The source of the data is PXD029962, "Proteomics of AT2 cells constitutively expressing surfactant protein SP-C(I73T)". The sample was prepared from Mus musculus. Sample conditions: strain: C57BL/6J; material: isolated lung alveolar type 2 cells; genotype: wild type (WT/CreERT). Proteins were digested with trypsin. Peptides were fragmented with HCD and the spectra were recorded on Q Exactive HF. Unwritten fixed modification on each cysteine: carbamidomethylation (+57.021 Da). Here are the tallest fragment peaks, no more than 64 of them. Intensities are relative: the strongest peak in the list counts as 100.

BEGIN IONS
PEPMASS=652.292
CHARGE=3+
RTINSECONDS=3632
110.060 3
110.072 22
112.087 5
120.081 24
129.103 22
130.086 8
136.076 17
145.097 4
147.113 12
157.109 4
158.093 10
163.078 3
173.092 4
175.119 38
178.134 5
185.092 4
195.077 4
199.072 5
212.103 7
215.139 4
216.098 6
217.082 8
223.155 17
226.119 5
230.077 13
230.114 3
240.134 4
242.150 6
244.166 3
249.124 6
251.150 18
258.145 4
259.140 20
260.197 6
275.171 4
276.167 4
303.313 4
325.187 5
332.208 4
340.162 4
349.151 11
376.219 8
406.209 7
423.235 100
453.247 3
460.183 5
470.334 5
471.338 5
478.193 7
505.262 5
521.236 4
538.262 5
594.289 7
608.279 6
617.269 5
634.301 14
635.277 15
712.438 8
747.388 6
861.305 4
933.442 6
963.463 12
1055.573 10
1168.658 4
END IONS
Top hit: ATDDCTNTISELEETQK, probability 90%
Monoisotopic mass: 1953.8473 Da; Backbone bonds with an ion: 8 of 16; Protein match: Coiled-coil domain-containing protein 40 (Ccdc40, Q8BI79); Location: 1058-1074; Stretches of unproven order: A1-T2, D3-I9, S10-E11
Matched peaks: y1-H2O at 129.10, y1-NH3 at 130.09, a2 at 145.10, y1 at 147.11, b2 at 173.09, y2-NH3 at 258.15, y2 at 275.17, y3 at 376.22, y4 at 505.26, y5 at 634.30, y6 at 747.39, b8-H2O at 861.31, y8 at 963.46